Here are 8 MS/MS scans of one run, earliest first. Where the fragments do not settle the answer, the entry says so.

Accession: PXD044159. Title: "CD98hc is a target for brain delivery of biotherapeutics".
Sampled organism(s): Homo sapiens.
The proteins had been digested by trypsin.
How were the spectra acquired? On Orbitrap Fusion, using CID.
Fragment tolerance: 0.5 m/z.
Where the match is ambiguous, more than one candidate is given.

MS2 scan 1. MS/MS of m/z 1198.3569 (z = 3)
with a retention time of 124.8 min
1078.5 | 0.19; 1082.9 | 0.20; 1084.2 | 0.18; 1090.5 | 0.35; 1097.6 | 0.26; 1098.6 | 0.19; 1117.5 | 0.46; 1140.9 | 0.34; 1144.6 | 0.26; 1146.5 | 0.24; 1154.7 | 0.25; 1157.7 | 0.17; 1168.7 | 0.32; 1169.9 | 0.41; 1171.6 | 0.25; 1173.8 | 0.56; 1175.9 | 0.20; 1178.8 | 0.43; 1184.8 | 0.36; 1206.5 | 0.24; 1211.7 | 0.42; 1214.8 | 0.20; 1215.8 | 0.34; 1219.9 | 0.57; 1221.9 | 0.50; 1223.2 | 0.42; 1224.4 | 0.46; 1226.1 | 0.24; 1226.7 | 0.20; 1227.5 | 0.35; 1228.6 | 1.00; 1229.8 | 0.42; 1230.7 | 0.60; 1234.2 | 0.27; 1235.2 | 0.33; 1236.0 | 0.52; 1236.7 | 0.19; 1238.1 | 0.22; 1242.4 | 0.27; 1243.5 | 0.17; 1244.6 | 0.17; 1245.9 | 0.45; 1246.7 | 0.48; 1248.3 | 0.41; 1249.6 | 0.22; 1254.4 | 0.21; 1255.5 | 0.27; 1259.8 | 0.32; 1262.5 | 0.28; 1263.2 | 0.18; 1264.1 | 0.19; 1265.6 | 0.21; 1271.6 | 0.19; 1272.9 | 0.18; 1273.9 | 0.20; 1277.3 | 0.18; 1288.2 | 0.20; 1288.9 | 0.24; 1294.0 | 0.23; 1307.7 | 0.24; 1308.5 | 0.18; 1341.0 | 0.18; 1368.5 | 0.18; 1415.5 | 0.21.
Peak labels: no ion series assigned
Ranking: none found
Neutral mass: 3592.049 Da

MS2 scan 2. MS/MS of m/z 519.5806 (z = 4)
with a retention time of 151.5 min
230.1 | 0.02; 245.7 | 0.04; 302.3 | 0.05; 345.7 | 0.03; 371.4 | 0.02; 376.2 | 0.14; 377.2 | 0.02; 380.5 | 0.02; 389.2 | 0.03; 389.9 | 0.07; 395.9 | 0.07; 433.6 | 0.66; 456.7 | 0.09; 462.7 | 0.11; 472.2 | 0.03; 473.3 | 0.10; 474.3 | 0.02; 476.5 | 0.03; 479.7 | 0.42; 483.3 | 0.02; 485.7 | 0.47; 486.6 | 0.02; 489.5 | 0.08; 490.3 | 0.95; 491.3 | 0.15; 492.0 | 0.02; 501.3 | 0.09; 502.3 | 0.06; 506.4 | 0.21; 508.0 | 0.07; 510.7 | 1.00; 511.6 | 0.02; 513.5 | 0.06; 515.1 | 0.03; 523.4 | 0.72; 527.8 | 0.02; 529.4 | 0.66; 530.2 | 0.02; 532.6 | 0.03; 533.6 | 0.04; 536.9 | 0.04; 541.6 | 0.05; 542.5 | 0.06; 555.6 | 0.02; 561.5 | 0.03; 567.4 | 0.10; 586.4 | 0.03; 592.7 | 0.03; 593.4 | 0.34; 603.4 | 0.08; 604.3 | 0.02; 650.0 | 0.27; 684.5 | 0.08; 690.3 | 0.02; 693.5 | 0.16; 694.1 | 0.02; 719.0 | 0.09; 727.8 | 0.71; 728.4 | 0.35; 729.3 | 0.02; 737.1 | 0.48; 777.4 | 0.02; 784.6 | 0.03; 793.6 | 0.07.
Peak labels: 376.2 (y1); 490.3 (y2); 603.4 (y3); 690.3 (y4); 777.4 (y5); 536.9 (b6²⁺); 593.4 (b7²⁺); 693.5 (b9²⁺); 737.1 (b10²⁺); 793.6 (b11²⁺); 473.3 (y2-NH3); 650.0 (b8²⁺ or y10-H2O²⁺); 377.2 (y1 M+1); 474.3 (y2-NH3 M+1); 491.3 (y2 M+1); 604.3 (y3 M+1)
Ranking: {"(+229.16)-K(+229.16)GDVLTLLSSINK(+229.16)": "99%"}
Precursor mass error: -1.8 ppm
Explained intensity: 29%
Neutral mass: 2074.293 Da

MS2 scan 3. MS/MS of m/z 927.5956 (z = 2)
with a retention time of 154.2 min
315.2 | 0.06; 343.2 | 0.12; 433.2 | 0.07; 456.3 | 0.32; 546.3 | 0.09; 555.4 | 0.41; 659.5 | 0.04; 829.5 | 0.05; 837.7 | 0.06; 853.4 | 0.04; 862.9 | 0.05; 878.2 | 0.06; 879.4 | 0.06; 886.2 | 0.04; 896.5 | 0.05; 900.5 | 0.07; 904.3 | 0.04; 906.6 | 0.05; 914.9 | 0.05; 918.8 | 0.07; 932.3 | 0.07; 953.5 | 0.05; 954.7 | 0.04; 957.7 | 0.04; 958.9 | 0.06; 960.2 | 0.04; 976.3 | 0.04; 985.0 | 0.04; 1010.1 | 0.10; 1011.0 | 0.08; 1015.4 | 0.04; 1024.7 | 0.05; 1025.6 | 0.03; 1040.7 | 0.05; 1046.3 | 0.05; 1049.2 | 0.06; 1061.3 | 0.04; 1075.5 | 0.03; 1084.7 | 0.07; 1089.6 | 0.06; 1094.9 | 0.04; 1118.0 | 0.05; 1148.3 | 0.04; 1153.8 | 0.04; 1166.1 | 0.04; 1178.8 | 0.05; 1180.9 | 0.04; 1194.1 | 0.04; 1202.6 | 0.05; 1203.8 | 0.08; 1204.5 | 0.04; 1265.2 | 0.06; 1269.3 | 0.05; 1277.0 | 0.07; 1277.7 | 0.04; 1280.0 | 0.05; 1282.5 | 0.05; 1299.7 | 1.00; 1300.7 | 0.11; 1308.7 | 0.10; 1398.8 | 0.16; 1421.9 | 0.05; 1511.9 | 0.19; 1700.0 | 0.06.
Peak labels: 433.2 (y2); 546.3 (y3); 659.5 (y4); 829.5 (y6); 900.5 (y7); 1202.6 (y10); 1299.7 (y11); 1398.8 (y12); 1511.9 (y13); 343.2 (b1); 456.3 (b2); 555.4 (b3); 853.4 (b6); 1308.7 (b11); 1421.9 (b12); 315.2 (a1); 1300.7 (y11 M+1)
Ranking: {"(+229.16)-LIVPNSTAGLIIGK(+229.16)": "65%", "(+229.16)-IIVPNSTAGLIIGK(+229.16)": "35%"}
The I/L forms fit the peaks equally well.
Neutral mass: 1853.177 Da

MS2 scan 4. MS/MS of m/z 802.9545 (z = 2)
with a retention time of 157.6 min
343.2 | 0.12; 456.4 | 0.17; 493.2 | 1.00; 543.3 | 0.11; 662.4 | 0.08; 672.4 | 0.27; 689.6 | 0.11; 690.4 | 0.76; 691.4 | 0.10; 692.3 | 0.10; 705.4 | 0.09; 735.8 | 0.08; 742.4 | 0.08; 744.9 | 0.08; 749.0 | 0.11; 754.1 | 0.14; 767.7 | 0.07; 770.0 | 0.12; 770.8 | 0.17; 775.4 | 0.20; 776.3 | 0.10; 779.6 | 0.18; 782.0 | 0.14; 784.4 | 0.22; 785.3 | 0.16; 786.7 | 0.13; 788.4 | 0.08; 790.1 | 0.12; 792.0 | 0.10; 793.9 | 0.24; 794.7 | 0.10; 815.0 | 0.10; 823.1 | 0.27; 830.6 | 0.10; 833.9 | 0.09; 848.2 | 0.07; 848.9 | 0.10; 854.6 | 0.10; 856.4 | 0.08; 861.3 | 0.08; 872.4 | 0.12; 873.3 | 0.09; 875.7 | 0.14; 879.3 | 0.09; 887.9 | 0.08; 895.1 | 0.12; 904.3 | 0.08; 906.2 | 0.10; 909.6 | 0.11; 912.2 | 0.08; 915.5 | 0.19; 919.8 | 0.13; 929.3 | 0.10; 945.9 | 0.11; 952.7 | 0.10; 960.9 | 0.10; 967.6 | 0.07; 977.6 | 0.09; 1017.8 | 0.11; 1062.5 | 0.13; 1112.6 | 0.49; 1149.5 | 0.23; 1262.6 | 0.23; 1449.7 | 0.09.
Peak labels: 493.2 (y4); 705.4 (y6); 915.5 (y8); 1062.5 (y9); 1149.5 (y10); 1262.6 (y11); 343.2 (b1); 456.4 (b2); 543.3 (b3); 690.4 (b4); 1112.6 (b8); 672.4 (b4-H2O); 662.4 (a4); 775.4 (a5); 793.9 (precursor-H2O²⁺); 691.4 (b4 M+1)
Ranking: {"(+229.16)-ILSFIPPDGNFR": "99%"}
Precursor mass error: +1.2 ppm
Explained intensity: 45%
Neutral mass: 1603.894 Da

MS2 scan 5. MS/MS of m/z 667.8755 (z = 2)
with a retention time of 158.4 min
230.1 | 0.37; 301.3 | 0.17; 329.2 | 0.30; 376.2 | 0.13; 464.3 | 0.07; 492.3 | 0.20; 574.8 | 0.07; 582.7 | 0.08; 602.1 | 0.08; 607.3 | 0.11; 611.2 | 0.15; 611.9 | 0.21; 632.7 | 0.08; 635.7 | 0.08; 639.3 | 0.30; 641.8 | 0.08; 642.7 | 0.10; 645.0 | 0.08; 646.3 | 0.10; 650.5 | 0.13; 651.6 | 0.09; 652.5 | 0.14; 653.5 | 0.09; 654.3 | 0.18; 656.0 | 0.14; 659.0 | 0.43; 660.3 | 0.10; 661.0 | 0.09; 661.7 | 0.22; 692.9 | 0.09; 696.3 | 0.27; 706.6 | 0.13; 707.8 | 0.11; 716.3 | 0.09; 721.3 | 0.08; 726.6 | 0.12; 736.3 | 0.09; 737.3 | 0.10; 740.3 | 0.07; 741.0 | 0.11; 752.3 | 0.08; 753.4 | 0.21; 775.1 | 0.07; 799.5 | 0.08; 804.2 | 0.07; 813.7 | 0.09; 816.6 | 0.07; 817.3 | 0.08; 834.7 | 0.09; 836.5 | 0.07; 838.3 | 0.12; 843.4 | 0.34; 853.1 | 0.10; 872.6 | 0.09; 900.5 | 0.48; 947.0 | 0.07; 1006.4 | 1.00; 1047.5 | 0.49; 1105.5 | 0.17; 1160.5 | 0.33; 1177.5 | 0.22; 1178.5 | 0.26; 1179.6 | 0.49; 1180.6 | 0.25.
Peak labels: 696.3 (y6); 843.4 (y7); 1006.4 (y8); 329.2 (b1); 492.3 (b2); 753.4 (b5); 900.5 (b6); 1047.5 (b7); 1160.5 (b8); 301.3 (a1); 464.3 (a2); 611.2 (a3); 639.3 (y5 or b3); 659.0 (precursor-H2O²⁺)
Ranking: {"(+229.16)-VYFGGFFIR": "99%"}
Precursor mass error: -1.6 ppm
Explained intensity: 43%
Neutral mass: 1333.736 Da

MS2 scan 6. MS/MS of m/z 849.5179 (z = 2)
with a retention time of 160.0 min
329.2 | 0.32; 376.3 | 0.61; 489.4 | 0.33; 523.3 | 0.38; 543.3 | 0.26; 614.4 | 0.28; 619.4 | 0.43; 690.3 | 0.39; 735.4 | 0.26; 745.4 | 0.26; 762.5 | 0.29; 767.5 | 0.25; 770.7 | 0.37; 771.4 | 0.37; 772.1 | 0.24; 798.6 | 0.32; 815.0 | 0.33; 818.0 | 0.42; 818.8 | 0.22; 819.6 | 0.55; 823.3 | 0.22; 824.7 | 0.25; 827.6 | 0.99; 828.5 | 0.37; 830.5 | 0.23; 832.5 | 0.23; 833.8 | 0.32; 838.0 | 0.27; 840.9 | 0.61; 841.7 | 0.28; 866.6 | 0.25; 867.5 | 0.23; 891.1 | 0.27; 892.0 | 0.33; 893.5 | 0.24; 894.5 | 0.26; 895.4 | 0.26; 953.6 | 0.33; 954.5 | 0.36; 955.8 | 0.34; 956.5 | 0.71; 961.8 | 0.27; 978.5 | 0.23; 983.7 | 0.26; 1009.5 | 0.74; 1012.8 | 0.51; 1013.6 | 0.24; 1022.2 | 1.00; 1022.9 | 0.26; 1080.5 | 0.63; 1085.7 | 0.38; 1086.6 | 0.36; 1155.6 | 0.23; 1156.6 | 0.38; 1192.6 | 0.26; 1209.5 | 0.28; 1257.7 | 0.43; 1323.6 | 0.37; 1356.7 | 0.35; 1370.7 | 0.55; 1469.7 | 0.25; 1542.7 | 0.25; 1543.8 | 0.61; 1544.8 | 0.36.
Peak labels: 376.3 (y1); 489.4 (y2); 866.6 (y5); 953.6 (y6); 1155.6 (y8); 329.2 (b1); 543.3 (b3); 614.4 (b4); 745.4 (b5); 832.5 (b6); 1209.5 (b9); 840.9 (precursor-H2O²⁺)
Ranking: {"(+229.16)-VLTAMSYTILK(+229.16)": "90%"}
Precursor mass error: +0.6 ppm
Explained intensity: 17%
Neutral mass: 1697.021 Da

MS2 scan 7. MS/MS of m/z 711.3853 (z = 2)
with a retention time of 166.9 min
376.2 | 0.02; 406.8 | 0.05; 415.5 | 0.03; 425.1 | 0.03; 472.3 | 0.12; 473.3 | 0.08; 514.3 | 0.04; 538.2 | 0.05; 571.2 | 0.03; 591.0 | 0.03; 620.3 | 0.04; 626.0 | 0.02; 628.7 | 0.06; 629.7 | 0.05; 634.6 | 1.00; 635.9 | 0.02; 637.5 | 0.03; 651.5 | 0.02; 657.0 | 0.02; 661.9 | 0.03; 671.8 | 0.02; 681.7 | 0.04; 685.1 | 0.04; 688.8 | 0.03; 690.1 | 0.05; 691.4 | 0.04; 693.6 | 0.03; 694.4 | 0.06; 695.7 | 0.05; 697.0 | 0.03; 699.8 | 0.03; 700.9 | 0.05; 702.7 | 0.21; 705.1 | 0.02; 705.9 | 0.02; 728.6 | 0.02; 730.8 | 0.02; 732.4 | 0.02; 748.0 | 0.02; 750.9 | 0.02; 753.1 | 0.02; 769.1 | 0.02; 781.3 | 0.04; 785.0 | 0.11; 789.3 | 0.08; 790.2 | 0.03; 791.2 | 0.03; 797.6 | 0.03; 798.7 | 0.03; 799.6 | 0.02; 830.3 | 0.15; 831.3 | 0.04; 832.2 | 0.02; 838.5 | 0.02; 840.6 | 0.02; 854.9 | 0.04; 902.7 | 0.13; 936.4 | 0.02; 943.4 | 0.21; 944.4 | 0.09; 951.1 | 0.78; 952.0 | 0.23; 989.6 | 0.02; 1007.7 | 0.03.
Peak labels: no ion series assigned
Ranking: unidentified
Neutral mass: 1420.756 Da

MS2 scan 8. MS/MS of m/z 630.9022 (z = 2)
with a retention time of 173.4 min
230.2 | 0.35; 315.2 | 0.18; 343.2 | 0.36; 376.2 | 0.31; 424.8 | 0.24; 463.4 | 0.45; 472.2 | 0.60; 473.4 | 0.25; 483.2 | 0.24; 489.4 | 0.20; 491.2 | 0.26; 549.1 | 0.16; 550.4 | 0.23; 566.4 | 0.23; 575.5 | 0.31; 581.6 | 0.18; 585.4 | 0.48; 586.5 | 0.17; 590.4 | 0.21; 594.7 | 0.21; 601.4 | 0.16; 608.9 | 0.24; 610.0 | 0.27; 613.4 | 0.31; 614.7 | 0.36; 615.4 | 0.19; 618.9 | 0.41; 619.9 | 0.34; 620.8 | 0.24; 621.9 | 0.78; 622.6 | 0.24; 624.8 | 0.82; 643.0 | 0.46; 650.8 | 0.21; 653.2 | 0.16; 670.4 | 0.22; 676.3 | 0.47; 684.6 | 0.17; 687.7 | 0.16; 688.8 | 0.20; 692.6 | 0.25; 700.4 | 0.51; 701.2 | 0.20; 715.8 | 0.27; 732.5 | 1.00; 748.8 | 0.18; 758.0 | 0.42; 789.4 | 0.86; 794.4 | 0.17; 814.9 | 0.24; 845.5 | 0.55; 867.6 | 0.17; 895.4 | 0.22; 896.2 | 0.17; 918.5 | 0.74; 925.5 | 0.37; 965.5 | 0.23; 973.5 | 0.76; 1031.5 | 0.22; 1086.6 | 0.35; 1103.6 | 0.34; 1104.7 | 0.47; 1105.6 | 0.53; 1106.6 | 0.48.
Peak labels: 676.3 (y5); 789.4 (y6); 918.5 (y7); 343.2 (b1); 472.2 (b2); 585.4 (b3); 732.5 (b4); 845.5 (b5); 973.5 (b6); 1086.6 (b7); 315.2 (a1); 621.9 (precursor-H2O²⁺); 473.4 (b2 M+1); 586.5 (b3 M+1)
Ranking: {"(+229.16)-LELFLQLR": "85%"}
Precursor mass error: +7.4 ppm
Explained intensity: 35%
Neutral mass: 1259.790 Da